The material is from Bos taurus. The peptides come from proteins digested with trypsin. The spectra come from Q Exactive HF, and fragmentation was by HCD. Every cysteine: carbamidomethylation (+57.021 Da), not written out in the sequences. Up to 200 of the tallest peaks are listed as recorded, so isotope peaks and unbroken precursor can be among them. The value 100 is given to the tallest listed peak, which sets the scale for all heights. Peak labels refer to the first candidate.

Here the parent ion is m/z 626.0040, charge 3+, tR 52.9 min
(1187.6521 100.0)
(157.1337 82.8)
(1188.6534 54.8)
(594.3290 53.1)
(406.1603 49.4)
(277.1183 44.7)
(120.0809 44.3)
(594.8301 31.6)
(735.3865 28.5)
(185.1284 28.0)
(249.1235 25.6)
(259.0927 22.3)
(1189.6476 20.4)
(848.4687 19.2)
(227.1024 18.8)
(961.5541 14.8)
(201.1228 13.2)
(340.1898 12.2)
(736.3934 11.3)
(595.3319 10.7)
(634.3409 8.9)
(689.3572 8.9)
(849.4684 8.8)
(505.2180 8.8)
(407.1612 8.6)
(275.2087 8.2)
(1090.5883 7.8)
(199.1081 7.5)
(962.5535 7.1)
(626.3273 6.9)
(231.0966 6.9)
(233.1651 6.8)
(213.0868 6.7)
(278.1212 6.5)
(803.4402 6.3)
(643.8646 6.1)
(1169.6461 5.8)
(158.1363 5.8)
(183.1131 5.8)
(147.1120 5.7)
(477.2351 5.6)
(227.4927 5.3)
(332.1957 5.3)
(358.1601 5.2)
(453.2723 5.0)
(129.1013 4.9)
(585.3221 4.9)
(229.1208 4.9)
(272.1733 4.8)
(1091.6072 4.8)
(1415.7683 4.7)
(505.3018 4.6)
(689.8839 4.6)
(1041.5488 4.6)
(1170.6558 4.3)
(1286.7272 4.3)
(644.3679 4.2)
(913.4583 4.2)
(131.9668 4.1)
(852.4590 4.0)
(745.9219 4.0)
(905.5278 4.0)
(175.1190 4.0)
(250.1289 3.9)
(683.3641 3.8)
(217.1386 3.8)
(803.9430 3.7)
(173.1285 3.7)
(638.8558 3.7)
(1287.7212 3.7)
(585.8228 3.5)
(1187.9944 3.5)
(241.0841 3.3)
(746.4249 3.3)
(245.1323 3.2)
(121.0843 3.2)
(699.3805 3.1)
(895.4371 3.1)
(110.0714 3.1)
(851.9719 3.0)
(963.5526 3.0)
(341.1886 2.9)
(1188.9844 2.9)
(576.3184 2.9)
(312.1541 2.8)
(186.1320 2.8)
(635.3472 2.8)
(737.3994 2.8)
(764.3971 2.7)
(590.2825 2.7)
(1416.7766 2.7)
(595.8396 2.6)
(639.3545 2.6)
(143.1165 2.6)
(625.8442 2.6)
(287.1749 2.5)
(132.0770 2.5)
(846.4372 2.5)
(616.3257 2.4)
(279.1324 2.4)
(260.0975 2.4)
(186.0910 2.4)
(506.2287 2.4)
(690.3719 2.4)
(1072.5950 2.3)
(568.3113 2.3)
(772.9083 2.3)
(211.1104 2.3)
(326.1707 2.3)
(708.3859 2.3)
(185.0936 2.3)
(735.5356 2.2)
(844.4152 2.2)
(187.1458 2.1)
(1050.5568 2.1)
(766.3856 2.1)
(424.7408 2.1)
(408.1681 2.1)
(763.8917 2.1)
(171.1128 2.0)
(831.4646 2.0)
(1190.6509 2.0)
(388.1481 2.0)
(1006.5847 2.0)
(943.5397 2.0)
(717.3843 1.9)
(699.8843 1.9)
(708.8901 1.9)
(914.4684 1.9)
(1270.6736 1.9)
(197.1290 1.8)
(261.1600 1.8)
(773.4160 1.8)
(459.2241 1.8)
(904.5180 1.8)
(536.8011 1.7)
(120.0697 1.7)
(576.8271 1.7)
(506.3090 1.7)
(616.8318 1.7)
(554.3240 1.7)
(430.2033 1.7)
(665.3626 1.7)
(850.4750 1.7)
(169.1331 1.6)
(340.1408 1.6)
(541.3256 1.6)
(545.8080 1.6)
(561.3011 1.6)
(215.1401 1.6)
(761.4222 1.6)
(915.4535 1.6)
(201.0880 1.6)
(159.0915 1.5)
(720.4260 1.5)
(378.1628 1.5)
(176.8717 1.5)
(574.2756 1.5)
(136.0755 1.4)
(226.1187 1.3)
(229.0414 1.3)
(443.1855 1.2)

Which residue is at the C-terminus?
Lysine, K.

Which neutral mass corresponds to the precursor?
Multiplying (m/z − 1.00728) by 3 gives a neutral mass of 1874.990 Da.

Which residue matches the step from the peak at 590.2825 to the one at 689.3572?
The separation is 99.0747, consistent with valine (V) at residue mass 99.0684.

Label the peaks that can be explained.
| m/z | ion |
|---|---|
| 120.0809 | immonium F |
| 121.0843 | immonium F iso1 |
| 129.1013 | y1-H2O |
| 147.1120 | y1 |
| 157.1337 | a2 |
| 158.1363 | a2 iso1 |
| 169.1331 | int(VP-CO) |
| 185.1284 | b2 |
| 186.1320 | b2 iso1 |
| 187.1458 | int(LT-CO) |
| 197.1290 | int(VP) |
| 199.1081 | int(PE-CO) |
| 213.0868 | int(TE-H2O) |
| 215.1401 | int(LT) |
| 227.1024 | int(PE) |
| 231.0966 | int(TE) |
| 233.1651 | int(LF-CO) |
| 241.0841 | int(EE-H2O) |
| 249.1235 | int(FE-CO) |
| 250.1289 | int(FE-CO) iso1 |
| 259.0927 | int(EE) |
| 260.0975 | int(EE) iso1 |
| 261.1600 | int(LF) |
| 275.2087 | y2 |
| 277.1183 | int(FE) |
| 278.1212 | int(FE) iso1 |
| 326.1707 | int(EVP) |
| 332.1957 | b3 |
| 340.1898 | int(PEL) |
| 358.1601 | int(EEV) |
| 388.1481 | int(FEE-H2O) |
| 406.1603 | int(FEE) |
| 407.1612 | int(FEE) iso1 |
| 408.1681 | int(FEE) iso2 |
| 424.7408 | y7(2+) |
| 453.2723 | int(PELL) |
| 505.3018 | y4 |
| 506.3090 | y4 iso1 |
| 536.8011 | y9-H2O(2+) |
| 545.8080 | y9(2+) |
| 585.3221 | y10-H2O(2+) |
| 585.8228 | y10-H2O(2+) iso1 |
| 590.2825 | b5 |
| 594.3290 | y10(2+) |
| 594.8301 | y10(2+) iso1 |
| 595.3319 | y10(2+) iso2 |
| 616.3257 | y5-H2O |
| 634.3409 | y5 |
| 635.3472 | y5 iso1 |
| 643.8646 | y11(2+) |
| 644.3679 | y11(2+) iso1 |
| 683.3641 | int(PELLTE) |
| 689.3572 | b6 |
| 699.3805 | y12-H2O(2+) |
| 699.8843 | y12-H2O(2+) iso1 |
| 708.3859 | y12(2+) |
| 708.8901 | y12(2+) iso1 |
| 717.3843 | y6-H2O |
| 735.3865 | y6 |
| 736.3934 | y6 iso1 |
| 737.3994 | y6 iso2 |
| 763.8917 | y13-H2O(2+) |
| 764.3971 | y13-NH3(2+) |
| 772.9083 | y13(2+) |
| 773.4160 | y13(2+) iso1 |
| 846.4372 | y14(2+) |
| 848.4687 | y7 |
| 849.4684 | y7 iso1 |
| 850.4750 | y7 iso2 |
| 915.4535 | b8 |
| 943.5397 | y8-H2O |
| 961.5541 | y8 |
| 962.5535 | y8 iso1 |
| 963.5526 | y8 iso2 |
| 1072.5950 | y9-H2O |
| 1090.5883 | y9 |
| 1169.6461 | y10-H2O |
| 1170.6558 | y10-H2O iso1 |
| 1187.6521 | y10 |
| 1188.6534 | y10 iso1 |
| 1189.6476 | y10 iso2 |
| 1190.6509 | y10 iso3 |
| 1286.7272 | y11 |
| 1287.7212 | y11 iso1 |
| 1415.7683 | y12 |
| 1416.7766 | y12 iso1 |

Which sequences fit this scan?
ALFEEVPELLTETEKK, probability 99%

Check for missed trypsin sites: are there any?
1, located after K15.